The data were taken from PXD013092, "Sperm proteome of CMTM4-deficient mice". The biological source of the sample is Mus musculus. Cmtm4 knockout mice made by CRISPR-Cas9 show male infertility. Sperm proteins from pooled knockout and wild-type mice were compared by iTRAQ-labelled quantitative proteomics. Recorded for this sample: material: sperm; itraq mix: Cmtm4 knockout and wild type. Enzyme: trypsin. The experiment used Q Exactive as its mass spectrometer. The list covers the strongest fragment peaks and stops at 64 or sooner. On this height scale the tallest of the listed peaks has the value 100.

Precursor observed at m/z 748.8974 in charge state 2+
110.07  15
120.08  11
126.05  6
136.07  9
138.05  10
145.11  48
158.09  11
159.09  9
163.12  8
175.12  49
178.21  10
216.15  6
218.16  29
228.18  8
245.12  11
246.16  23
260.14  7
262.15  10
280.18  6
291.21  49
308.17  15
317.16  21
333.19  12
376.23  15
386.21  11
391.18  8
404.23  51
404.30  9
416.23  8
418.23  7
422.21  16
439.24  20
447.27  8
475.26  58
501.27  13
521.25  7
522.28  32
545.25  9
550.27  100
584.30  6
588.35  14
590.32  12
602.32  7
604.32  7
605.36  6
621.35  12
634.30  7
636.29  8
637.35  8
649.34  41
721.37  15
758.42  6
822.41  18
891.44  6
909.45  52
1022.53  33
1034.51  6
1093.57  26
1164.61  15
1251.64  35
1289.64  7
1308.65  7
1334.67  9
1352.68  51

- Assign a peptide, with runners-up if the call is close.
  1. [iTRAQ4plex]-TSAALSTMGSAISR (99%)

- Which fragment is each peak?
  tag ion 145.11; y1-NH3+ 158.09; y1+ 175.12; a1+ 218.16; y2-NH3+ 245.12; b1+ 246.16; y2+ 262.15; b2+ 333.19; a3+ 376.23; b3-H2O+ 386.21; b3+ 404.23; a4+ 447.27; b4+ 475.26; b5+ 588.35; y6+ 590.32; y7+ 721.37; b7-H2O+ 758.42; y8+ 822.41; y9-H2O+ 891.44; y9+ 909.45; y10+ 1022.53; y11+ 1093.57; y12+ 1164.61; y13+ 1251.64